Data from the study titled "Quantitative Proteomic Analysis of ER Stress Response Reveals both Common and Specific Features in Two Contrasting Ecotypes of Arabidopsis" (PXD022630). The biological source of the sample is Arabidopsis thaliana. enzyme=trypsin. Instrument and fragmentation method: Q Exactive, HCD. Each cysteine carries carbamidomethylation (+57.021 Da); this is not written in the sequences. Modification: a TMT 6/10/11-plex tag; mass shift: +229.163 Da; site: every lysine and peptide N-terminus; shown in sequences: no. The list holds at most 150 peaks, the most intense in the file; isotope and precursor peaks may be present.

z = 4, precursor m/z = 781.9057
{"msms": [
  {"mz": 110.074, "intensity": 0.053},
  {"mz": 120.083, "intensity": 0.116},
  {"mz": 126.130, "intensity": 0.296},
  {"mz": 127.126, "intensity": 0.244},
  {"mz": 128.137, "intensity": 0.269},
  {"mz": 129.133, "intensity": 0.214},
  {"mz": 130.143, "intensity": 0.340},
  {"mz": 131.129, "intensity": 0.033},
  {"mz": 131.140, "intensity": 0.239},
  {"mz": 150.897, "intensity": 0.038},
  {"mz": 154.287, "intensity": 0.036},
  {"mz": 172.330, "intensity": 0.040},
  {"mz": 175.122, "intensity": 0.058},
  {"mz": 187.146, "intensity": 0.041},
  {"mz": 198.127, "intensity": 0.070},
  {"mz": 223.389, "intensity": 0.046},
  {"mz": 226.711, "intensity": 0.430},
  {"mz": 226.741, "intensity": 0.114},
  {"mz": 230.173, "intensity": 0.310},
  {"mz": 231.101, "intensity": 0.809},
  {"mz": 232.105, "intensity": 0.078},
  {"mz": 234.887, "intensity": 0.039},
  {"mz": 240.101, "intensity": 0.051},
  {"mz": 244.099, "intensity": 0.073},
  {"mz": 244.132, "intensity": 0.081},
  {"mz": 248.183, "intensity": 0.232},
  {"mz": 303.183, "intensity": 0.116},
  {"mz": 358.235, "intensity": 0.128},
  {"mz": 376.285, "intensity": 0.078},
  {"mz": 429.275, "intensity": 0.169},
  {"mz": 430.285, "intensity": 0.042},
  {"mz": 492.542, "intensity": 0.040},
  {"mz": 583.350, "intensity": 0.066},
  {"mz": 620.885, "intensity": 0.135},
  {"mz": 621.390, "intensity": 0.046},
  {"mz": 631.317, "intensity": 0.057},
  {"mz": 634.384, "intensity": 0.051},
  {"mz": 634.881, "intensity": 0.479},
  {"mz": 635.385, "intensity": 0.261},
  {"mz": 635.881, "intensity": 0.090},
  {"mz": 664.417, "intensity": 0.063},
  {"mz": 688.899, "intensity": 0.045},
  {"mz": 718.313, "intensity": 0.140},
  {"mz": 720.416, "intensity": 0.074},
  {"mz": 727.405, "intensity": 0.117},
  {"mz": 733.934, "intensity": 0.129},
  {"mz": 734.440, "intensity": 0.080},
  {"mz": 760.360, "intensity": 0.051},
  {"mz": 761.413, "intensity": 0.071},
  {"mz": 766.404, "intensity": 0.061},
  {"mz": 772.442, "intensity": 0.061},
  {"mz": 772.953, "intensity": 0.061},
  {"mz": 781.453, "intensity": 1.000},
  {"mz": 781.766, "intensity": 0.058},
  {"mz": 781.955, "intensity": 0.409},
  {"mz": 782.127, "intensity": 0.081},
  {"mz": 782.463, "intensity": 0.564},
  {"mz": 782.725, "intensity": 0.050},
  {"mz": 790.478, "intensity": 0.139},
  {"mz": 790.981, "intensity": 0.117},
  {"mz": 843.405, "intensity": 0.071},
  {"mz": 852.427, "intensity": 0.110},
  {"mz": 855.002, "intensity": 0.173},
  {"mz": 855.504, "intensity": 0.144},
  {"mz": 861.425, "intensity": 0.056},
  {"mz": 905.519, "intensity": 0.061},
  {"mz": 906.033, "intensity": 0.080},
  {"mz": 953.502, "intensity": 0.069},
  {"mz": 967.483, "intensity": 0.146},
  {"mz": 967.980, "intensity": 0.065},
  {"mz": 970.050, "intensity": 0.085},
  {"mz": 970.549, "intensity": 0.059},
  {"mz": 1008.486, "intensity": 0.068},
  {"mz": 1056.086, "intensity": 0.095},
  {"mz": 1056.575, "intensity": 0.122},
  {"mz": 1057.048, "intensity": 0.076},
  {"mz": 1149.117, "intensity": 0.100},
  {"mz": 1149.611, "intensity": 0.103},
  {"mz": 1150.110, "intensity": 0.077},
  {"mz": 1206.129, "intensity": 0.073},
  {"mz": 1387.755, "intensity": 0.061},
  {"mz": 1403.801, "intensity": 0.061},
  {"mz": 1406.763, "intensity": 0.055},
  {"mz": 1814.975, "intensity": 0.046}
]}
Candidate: QAPGSGPSKPTIETEGDADNEQILPD - 99%
Mods: only the fixed ones; Formula: C127[13C]8H216N32[15N]2O50; Calculated monoisotopic mass: 3123.5614 Da; Mass error: +10.3 ppm; Bond coverage: 14 of 25; Observed mass: 3123.594 Da
Annotation: 231.101 -> y2, 358.235 -> b1, 429.275 -> b2, 583.350 -> b4, 727.405 -> b6, 634.881 -> b9^2, 733.934 -> b11^2, 790.478 -> b12^2, 855.002 -> b13^2, 905.519 -> b14^2, 970.050 -> b15^2, 1056.086 -> b17^2, 1149.117 -> b19^2, 1206.129 -> b20^2, 244.099 -> internal NE, 230.173 -> tag ion, 126.130 -> reporter, 127.126 -> reporter, 128.137 -> reporter, 129.133 -> reporter, 130.143 -> reporter, 131.140 -> reporter, 232.105 -> y2+i, 430.285 -> b2+i, 635.385 -> b9^2+i, 635.881 -> b9^2+2i, 734.440 -> b11^2+i, 790.981 -> b12^2+i, 855.504 -> b13^2+i, 906.033 -> b14^2+i, 970.549 -> b15^2+i, 1056.575 -> b17^2+i, 1149.611 -> b19^2+i, 1150.110 -> b19^2+2i